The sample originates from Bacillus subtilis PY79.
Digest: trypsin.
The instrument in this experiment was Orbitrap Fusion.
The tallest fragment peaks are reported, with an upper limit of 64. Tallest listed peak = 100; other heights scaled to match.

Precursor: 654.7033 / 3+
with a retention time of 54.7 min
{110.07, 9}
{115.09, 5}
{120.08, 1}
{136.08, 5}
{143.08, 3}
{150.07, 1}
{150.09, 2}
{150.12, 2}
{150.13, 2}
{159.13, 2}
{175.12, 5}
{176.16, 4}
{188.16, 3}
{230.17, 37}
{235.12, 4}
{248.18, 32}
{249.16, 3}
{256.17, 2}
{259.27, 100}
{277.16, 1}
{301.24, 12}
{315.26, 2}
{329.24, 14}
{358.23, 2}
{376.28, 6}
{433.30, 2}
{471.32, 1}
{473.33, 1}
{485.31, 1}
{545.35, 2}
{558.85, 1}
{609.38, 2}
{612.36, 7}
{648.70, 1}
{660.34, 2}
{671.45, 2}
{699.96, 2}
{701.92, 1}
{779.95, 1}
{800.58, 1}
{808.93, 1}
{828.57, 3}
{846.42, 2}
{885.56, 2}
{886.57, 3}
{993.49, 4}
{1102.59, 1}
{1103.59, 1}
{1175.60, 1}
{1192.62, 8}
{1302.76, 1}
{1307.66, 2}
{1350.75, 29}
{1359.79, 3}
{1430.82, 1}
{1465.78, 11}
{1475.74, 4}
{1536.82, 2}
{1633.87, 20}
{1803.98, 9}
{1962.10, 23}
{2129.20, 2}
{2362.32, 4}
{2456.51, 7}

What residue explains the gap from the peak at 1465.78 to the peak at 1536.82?
Observed difference: 71.04. Matching residue: alanine (A). Residue mass: 71.04.

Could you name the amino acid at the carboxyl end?
It is arginine (R).

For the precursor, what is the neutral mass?
First m/z − 1.00728, then × 3: 1961.088 Da.

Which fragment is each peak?
mz,ion
175.12,y1
660.34,y6
846.42,y7
993.49,y8
1350.75,y9
1465.78,y10
1536.82,y11
1633.87,y12
329.24,b1
612.36,b4
485.31,b5++
558.85,b6++
1302.76,b7
1359.79,b8
1430.82,b9
779.95,b10++
808.93,y12-NH3++
301.24,a1
648.70,p-H2O+++
1962.10,p
120.08,immonium F
230.17,cleaved tag

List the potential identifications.
(tmt)-VPADK(tmt)FWGAQTQR
ID confidence: near certain, 99%

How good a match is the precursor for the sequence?
Using the theoretical m/z of 654.7036, one obtains an error of -0.4 ppm.